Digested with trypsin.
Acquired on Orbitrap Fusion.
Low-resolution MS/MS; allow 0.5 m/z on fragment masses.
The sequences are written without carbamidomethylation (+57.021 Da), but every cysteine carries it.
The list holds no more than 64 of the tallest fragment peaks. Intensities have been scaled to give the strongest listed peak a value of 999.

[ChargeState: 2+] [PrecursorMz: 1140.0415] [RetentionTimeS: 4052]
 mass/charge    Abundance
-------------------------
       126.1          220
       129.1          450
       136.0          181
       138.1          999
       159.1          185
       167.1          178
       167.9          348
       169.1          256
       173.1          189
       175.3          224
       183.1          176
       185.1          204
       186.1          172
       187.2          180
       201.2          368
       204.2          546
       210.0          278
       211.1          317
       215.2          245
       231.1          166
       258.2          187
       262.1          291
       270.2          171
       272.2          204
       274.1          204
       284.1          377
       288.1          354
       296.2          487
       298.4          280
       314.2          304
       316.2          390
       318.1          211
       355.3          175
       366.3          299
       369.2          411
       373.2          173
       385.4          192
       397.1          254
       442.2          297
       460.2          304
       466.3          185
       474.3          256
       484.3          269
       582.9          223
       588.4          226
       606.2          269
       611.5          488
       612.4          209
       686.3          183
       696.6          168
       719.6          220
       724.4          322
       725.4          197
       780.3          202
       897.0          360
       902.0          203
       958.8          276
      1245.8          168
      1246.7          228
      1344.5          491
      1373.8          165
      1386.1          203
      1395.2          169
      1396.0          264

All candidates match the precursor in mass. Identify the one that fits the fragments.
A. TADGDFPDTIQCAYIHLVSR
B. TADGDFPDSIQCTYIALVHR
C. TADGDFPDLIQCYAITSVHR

Selected: A, TADGDFPDTIQCAYIHLVSR. Count the b and y ions that match: 10 for A, 5 for B and 4 for C.

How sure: firm
Peak identities:
136.0: Imm-Y
173.1: b2+
175.3: y1+
262.1: y2+
270.2: b3-H2O+
288.1: b3+
442.2: b5-H2O+
460.2: b5+
474.3: y4+
611.5: y5+
612.4: y5+ isotope
686.3: b7-H2O+
724.4: y6+
725.4: y6+ isotope
1246.7: y10+